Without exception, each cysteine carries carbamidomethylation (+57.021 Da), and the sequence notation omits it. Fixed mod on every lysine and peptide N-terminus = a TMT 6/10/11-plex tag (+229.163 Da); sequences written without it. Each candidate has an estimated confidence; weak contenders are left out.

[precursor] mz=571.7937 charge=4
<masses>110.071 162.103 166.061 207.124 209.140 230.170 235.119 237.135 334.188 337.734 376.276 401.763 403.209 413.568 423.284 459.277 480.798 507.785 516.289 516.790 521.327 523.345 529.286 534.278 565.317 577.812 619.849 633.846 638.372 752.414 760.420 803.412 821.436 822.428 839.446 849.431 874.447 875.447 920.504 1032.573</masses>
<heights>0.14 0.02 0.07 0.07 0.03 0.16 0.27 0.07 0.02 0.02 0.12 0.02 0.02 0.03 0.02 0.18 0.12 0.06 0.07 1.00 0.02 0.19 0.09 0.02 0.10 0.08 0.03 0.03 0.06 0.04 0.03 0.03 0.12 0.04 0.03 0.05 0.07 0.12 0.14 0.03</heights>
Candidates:
1. SKQDDPHVS[Phospho]NDFK, 0.99
Modifications: phosphorylation on S9
Theoretical neutral mass: 2283.1505 Da
Mass error: -2.1 ppm
Explained intensity: 79%
Neutral mass: 2283.146 Da
Matched peaks:
y1 376.276
y2 523.345
y3 638.372
y4 752.414
b2(2+) 337.734
b3(2+) 401.763
b4(2+) 459.277
b5 1032.573
b5(2+) 516.790
b6(2+) 565.317
b7(2+) 633.846
y5-H3PO4 821.436
y6-H3PO4 920.504
y7-H3PO4(2+) 529.286
y8-H3PO4(2+) 577.812
b5-H2O(2+) 507.785
int PH-CO 207.124
int HV-CO 209.140
int PH 235.119
int HV 237.135
int PHV 334.188
imm(H) 110.071
intact tag 230.170

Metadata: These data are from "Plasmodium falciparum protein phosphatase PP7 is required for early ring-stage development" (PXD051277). The sample was sourced from Plasmodium falciparum 3D7. The sample: strain: 3D7 DiCre PP7-HA:loxP; material: schizonts (saponin-lysed parasite pellet); medium: RPMI 1640 with Albumax II in human erythrocytes; extract: SMOAC phosphopeptide enrichment, basic reversed-phase fractionation; tmt channels: vehicle (DMSO) vs rapamycin-induced PP7 disruption, 5 each; fraction: fraction 4. The sample was digested using trypsin. For these measurements the instrument was Orbitrap Eclipse and fragmentation was done by HCD.